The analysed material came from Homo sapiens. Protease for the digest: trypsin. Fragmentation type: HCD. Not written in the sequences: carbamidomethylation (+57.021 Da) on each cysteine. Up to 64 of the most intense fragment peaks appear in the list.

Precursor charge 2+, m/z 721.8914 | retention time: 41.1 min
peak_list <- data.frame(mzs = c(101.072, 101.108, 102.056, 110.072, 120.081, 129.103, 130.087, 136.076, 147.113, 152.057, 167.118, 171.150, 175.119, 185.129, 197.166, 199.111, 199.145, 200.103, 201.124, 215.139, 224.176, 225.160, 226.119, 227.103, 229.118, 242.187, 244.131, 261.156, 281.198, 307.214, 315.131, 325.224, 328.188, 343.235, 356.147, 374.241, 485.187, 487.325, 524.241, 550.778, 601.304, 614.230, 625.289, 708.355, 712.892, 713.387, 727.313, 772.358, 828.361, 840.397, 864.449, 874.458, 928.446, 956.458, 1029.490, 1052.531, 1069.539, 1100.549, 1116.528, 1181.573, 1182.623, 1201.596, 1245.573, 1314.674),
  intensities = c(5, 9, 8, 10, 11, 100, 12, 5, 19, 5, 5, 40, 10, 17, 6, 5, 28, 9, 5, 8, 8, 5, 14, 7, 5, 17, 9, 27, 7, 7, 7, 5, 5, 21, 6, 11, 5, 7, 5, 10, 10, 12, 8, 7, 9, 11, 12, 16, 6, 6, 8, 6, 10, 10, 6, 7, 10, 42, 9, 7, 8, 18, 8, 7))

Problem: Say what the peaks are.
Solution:
y1 +K	147.113
y2 +N	261.156
y3 +L	374.241
y4 +I	487.325
y7 +EEE	874.458
y9 +PE	1100.549
y9²⁺	550.778
y10 +T	1201.596
y10²⁺	601.304
y11 +L	1314.674
b2 +KL	242.187
b3 +T	343.235
b8	956.458
b9 +I	1069.539
b10 +L	1182.623
y1-H2O	129.103
y1-NH3	130.087
y2-NH3	244.131
b2-H2O	224.176
b2-NH3	225.160
b3-H2O	325.224
a1	101.108
precursor-H2O²⁺	712.892
internal PEE	356.147
internal PEEE	485.187
internal PEEEE	614.230
internal PEEEEI	727.313
immonium E	102.056
precursor-H2O²⁺ isotope	713.387

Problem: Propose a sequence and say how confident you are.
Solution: KLTPEEEEILNK 99%

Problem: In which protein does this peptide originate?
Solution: Small ribosomal subunit protein eS8 (RPS8, P62241), residues 128 to 139.

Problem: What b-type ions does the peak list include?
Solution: b2, b3, b8, b9 and b10.

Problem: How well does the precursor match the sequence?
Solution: Against the calculated m/z of 721.8905, the error is +1.3 ppm.